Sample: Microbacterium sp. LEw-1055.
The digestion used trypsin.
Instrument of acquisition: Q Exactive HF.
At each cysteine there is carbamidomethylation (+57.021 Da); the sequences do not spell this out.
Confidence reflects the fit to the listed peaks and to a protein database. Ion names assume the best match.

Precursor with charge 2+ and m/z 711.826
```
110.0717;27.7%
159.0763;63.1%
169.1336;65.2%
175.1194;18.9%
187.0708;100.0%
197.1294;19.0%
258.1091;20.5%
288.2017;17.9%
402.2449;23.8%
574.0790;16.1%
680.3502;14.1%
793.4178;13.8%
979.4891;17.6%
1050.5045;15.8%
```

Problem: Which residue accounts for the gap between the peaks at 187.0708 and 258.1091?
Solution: The two peaks differ by 71.0383; this matches alanine (A), residue mass 71.0371.

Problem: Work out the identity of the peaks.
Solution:
175.1194 y1
402.2449 y4
793.4178 y7
979.4891 y9
1050.5045 y10
187.0708 b2
258.1091 b3
159.0763 a2

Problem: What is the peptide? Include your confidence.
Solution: DAADADALYDAGVR
ID confidence: confident, 99%
Also possible: none found